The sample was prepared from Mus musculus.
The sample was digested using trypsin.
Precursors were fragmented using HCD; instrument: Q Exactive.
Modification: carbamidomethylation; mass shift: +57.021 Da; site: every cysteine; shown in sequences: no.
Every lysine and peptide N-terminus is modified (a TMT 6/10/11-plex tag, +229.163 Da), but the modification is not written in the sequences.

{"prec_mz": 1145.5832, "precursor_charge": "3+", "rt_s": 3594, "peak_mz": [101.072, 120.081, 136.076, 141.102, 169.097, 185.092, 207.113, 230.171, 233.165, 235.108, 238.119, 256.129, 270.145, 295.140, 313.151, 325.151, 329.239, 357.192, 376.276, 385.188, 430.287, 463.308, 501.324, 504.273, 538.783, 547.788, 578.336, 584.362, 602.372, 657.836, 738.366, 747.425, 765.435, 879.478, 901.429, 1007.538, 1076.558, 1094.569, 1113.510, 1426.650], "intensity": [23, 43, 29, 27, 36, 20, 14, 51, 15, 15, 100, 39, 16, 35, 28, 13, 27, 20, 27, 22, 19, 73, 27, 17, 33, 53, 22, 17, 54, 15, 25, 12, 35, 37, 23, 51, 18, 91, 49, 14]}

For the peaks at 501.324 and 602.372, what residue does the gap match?
Here the gap is 101.048, a match for threonine (T) with its residue mass of 101.048.

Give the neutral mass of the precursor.
3433.728 Da, i.e. (m/z − 1.00728) × 3.

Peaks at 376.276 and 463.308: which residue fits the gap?
The gap is 87.032, which matches serine (S), residue mass 87.032.

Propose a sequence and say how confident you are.
VTATYNQSPASFLSSILPSQPDYCN(deam)SK - 99%

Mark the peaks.
- y1, 376.276
- y2, 463.308
- y3, 578.336
- y4, 738.366
- y5, 901.429
- y7, 1113.510
- b1, 329.239
- b2, 430.287
- b3, 501.324
- b4, 602.372
- b5, 765.435
- b6, 879.478
- b7, 1007.538
- b8, 1094.569
- b4-H2O, 584.362
- b5-H2O, 747.425
- b8-H2O, 1076.558
- int. PA-CO, 141.102
- int. PA, 169.097
- int. SP, 185.092
- int. SF-CO, 207.113
- int. SF, 235.108
- int. SPA-H2O, 238.119
- int. SPA, 256.129
- int. QSP-H2O, 295.140
- int. QSP, 313.151
- immonium Q, 101.072
- immonium F, 120.081
- immonium Y, 136.076
- tag ion, 230.171